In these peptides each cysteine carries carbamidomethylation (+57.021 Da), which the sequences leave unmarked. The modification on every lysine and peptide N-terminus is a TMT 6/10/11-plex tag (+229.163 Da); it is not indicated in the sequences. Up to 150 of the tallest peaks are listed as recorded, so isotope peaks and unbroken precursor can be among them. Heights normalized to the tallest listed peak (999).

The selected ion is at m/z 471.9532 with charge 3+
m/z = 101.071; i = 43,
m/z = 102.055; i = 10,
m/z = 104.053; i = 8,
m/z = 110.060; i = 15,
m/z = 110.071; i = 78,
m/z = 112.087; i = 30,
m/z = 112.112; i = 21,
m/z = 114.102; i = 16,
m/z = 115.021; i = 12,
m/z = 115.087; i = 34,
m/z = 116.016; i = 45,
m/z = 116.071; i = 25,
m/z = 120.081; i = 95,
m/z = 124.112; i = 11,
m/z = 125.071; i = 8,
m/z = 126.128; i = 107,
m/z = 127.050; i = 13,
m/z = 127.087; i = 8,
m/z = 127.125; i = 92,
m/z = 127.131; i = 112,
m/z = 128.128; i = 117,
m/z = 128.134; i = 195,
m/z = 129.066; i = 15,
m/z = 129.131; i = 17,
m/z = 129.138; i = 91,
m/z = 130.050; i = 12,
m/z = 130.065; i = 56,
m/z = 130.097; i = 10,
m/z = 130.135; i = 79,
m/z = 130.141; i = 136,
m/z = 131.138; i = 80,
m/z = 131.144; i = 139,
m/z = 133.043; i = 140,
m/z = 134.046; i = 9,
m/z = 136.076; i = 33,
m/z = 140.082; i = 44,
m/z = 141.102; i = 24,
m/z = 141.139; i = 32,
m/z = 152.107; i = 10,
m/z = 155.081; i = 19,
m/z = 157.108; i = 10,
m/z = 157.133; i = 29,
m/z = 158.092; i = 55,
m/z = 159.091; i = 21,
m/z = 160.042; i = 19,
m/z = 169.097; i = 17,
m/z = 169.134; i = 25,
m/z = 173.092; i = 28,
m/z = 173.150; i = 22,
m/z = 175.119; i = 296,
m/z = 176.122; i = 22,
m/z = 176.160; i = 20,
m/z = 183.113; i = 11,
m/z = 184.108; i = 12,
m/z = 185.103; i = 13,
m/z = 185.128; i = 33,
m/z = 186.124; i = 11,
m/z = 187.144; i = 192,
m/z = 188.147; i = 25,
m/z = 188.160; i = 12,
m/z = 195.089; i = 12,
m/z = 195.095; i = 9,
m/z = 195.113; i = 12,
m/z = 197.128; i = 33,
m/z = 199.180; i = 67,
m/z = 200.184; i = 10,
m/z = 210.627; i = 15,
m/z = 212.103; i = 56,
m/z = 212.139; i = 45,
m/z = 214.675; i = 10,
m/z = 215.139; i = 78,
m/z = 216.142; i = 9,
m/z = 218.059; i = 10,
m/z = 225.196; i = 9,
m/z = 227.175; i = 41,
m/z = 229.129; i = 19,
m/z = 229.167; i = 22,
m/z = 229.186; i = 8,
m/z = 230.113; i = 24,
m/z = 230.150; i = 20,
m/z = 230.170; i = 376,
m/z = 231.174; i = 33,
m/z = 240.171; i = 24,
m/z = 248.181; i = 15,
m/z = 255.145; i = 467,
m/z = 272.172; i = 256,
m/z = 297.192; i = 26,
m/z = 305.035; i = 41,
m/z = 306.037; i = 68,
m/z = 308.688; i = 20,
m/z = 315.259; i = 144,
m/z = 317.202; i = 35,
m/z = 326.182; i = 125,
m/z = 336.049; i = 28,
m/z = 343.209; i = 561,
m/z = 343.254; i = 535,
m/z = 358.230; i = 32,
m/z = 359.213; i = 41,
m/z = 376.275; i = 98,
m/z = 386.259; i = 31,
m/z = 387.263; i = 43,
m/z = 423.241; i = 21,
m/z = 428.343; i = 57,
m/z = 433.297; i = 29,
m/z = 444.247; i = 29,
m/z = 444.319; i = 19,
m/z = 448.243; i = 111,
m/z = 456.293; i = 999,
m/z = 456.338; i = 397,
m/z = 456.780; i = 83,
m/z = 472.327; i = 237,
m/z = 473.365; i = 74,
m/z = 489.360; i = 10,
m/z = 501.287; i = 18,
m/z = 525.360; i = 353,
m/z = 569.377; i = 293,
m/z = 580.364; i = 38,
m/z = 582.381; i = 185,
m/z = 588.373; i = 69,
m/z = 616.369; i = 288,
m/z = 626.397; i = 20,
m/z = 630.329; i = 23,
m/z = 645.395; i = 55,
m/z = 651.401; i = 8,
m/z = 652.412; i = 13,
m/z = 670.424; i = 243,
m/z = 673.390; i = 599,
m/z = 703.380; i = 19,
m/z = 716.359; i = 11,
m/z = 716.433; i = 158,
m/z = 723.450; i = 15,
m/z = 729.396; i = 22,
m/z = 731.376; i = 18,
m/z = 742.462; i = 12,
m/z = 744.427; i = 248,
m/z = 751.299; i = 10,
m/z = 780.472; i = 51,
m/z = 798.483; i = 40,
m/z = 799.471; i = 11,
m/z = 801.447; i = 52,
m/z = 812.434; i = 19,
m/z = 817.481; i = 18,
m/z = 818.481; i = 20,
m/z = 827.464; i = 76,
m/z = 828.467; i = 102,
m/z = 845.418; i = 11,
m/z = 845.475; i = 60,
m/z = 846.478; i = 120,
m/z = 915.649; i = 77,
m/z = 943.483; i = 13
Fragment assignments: 101.07 is internal-GA-CO, 112.09 is imm R-NH3, 126.13 is tag reporter, 127.13 is tag reporter, 127.13 is tag reporter, 128.13 is tag reporter, 128.13 is tag reporter, 129.07 is internal-GA, 129.13 is tag reporter, 129.14 is tag reporter, 130.14 is tag reporter, 130.14 is tag reporter, 131.14 is tag reporter, 131.14 is tag reporter, 133.04 is imm C(cam), 134.05 is imm C(cam) isotope, 141.10 is internal-AP-CO, 155.08 is internal-AT-H2O, 157.11 is y1-H2O, 157.13 is internal-IA-CO, 158.09 is y1-NH3, 169.10 is internal-AP, 173.09 is internal-AT, 175.12 is y1, 176.12 is y1 isotope, 185.13 is internal-IA, 187.14 is internal-TL-CO, 188.15 is internal-TL-CO isotope, 197.13 is internal-TL-H2O, 199.18 is internal-LI-CO, 200.18 is internal-LI-CO isotope, 212.10 is internal-GAT-H2O, 215.14 is internal-TL, 216.14 is internal-TL isotope, 218.06 is internal-CG, 227.18 is internal-LI, 230.11 is internal-GAT, 230.17 is cleaved tag, 231.17 is cleaved tag isotope, 255.15 is y2-NH3, 272.17 is y2, 315.26 is a1, 326.18 is y3-NH3, 343.21 is y3, 343.25 is b1, 428.34 is a2, 456.29 is y4, 456.34 is b2, 569.38 is y5, 588.37 is a3, 616.37 is b3, 645.40 is a4, 652.41 is y6-H2O, 670.42 is y6, 673.39 is b4, 716.43 is a5, 723.45 is y7-H2O, 744.43 is b5, 780.47 is y8-H2O, 798.48 is y8, 817.48 is a6, 827.46 is b6-H2O, 845.48 is b6
Leading candidate: LLCGATLIAPR [very strong]
PTMs: only the fixed ones; Elemental formula: C60[13C]4H113N16[15N]O16S; Theoretical neutral mass: 1412.8376 Da; Mass error: +0.1 ppm; Share of listed intensity explained: 73%; Bonds covered: 10 of 10; From protein: Kallikrein-11 (KLK11, Q9UBX7); Measured neutral mass: 1412.838 Da; Residues the ladder does not order: none

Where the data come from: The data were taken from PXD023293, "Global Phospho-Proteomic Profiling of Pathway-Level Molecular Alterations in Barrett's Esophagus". Source species: Homo sapiens. Experimental condition: material: esophageal biopsy; multiplexed: Barrett's esophagus, paired adjacent normal and non-Barrett's control biopsies. The digest was prepared with trypsin. Data acquired on Q Exactive HF-X. Peaks come from MaxQuant's processed lists, in which most multiply charged fragments are given as 1+.